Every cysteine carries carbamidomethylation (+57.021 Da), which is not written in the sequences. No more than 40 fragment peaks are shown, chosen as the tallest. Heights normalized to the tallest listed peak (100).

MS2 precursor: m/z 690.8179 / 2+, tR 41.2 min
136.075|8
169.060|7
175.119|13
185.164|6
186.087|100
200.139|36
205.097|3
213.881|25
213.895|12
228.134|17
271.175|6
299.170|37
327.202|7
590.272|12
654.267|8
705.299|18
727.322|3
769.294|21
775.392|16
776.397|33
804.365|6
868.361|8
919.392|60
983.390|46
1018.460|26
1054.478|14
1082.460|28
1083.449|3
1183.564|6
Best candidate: ANIVDVDACM[Oxidation]TR (prob. 0.99)
PTMs: oxidation on M10
Calculated monoisotopic mass: 1379.6173 Da
Precursor error: +2.8 ppm
Bond coverage: 7 of 11
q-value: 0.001
Observed mass: 1379.621 Da
Order not shown by the fragments: A1-N2, A8-T11
Matched peaks: y1 (175.119), y5 (654.267), y6 (769.294), y7 (868.361), y8 (983.390), y9 (1082.460), b2 (186.087), b3 (299.170), y5-64 (590.272), y6-64 (705.299), y7-64 (804.365), y8-64 (919.392), y9-64 (1018.460), b2-17 (169.060), a3 (271.175), int(NI-28) (200.139), int(NI) (228.134), int(NIV) (327.202)

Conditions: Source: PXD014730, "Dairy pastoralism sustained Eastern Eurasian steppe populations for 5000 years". The protein sample was treated with trypsin for digestion. Data acquired on Q Exactive.